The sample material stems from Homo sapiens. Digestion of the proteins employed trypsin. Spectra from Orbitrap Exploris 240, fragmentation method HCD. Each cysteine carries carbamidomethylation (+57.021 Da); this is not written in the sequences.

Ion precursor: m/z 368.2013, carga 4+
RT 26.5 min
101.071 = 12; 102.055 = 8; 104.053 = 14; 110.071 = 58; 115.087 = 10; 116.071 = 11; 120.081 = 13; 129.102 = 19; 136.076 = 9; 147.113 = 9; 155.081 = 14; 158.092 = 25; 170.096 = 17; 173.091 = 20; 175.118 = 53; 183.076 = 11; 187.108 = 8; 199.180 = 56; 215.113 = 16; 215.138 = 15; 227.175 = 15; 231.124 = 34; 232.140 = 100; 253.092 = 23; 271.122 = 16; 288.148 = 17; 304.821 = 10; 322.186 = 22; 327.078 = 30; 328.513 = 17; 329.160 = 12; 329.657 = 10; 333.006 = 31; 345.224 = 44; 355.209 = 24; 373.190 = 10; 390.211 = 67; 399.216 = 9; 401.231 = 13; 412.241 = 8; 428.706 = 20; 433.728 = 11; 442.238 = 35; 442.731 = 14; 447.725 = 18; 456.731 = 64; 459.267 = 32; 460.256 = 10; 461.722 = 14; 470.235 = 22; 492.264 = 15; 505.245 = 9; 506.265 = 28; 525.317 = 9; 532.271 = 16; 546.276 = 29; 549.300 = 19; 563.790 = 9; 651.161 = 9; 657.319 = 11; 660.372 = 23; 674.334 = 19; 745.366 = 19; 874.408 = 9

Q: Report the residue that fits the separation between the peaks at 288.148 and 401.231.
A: Subtraction gives 113.083, which matches the residue mass of leucine or isoleucine (L/I) (113.084).

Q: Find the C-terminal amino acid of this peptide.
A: R (arginine).

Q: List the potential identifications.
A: MRLMKHDVNLGR
Confidence: 99%

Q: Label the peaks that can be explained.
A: 175.118 is y1, 232.140 is y2, 345.224 is y3, 459.267 is y4, 288.148 is b2, 401.231 is b3, 532.271 is b4, 660.372 is b5, 399.216 is b6^2, 456.731 is b7^2, 304.821 is b7^3, 506.265 is b8^2, 158.092 is y1-NH3, 215.113 is y2-NH3, 442.238 is y4-NH3, 271.122 is b2-NH3, 390.211 is b6-H2O^2, 447.725 is b7-H2O^2, 253.092 is int. HD, 104.053 is immonium M, 110.071 is immonium H

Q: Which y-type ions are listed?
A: y1, y2, y3 and y4.